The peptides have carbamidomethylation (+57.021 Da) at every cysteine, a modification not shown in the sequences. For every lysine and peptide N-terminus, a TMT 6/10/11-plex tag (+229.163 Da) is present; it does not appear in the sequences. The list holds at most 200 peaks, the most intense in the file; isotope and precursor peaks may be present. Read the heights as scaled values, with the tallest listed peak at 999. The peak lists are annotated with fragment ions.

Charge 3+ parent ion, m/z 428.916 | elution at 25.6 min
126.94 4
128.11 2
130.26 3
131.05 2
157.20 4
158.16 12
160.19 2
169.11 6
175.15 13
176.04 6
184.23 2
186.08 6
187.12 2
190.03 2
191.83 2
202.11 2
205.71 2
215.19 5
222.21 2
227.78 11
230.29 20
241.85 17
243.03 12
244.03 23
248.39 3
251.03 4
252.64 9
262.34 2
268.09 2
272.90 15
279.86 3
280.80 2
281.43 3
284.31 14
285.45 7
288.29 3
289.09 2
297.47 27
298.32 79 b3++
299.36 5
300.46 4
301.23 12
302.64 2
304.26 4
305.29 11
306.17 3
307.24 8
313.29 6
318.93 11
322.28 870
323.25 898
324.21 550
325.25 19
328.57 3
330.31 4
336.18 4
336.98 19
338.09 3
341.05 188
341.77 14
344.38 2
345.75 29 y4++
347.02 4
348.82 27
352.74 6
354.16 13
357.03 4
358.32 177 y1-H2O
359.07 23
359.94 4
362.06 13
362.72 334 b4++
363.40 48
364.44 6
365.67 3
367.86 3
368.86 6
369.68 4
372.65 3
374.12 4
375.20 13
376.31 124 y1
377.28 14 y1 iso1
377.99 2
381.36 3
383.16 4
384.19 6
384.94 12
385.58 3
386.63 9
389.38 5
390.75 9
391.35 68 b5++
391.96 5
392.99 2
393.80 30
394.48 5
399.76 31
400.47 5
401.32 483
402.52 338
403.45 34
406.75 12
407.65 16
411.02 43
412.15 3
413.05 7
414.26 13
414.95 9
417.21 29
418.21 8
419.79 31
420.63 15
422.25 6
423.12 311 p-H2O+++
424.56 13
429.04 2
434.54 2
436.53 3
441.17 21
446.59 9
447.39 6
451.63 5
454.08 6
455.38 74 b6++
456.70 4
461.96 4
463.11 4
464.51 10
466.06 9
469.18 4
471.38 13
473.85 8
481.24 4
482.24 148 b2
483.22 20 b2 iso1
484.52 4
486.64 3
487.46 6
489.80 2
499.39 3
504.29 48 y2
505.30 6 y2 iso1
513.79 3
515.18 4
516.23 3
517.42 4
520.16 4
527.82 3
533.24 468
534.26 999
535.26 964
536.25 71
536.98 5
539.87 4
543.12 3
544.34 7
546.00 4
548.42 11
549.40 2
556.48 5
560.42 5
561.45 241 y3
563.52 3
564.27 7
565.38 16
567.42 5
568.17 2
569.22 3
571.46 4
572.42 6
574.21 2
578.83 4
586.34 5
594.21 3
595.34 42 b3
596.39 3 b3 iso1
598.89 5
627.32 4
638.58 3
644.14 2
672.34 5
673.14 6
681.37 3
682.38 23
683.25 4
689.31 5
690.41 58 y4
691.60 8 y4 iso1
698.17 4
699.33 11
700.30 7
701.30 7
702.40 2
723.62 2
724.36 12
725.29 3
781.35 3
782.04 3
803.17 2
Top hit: DHLEGQK [0.99]
PTMs: only the fixed ones
Formula: C50[13C]8H95N13[15N]2O17
Explained intensity: 20%
Bond coverage: 5 of 6
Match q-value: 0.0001
Source protein: Zinc finger RNA binding protein 2 (Zfr2, E9Q5M4)
Organism: Mus musculus
Measured neutral mass: 1283.726 Da
Residues the ladder does not order: D1-H2

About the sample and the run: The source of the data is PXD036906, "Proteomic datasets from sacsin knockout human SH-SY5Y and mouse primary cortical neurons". Taxonomy: Mus musculus. The proteins were cleaved with trypsin. The method of fragmentation was CID. Fragment tolerance: 0.5 m/z.